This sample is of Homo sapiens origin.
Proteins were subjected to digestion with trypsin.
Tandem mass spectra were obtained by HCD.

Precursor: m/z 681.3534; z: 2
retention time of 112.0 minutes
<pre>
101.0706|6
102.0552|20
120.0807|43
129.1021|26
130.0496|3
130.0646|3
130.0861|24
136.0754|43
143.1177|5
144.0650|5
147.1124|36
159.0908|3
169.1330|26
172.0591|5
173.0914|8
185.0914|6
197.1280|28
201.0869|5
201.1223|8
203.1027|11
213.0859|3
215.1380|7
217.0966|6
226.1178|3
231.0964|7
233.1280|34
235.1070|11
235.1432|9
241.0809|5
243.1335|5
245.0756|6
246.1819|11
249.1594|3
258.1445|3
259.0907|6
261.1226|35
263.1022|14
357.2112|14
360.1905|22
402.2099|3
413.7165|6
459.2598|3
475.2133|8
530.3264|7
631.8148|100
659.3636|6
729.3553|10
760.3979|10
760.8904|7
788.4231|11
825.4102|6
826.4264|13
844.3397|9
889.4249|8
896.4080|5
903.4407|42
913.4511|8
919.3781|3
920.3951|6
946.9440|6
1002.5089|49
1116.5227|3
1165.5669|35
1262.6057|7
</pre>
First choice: VPYVDEEGNLVK
Confidence: 0.99
Could also be: n/a
Error: +3.5 ppm | Bonds covered: 9 of 11 | Source protein: UDP-N-acetylhexosamine pyrophosphorylase-like protein 1 (UAP1L1, Q3KQV9) | Protein positions: 361-372 | Neutral mass: 1360.692 Da | Order not shown by the fragments: G8-L10
Labelled peaks:
631.81: y11^2
1002.51: y9
136.08: imm. Y
903.44: y8
147.11: y1
1165.57: y10
261.12: int. PY
233.13: int. PY-CO
197.13: b2
129.10: y1-H2O
169.13: a2
130.09: y1-NH3
360.19: b3
102.06: imm. E
788.42: y7
246.18: y2
530.33: y5
1262.61: y11
231.10: int. EE-CO
259.09: int. EE
245.08: int. DE
659.36: y6
241.08: int. EE-H2O
459.26: b4
1116.52: b10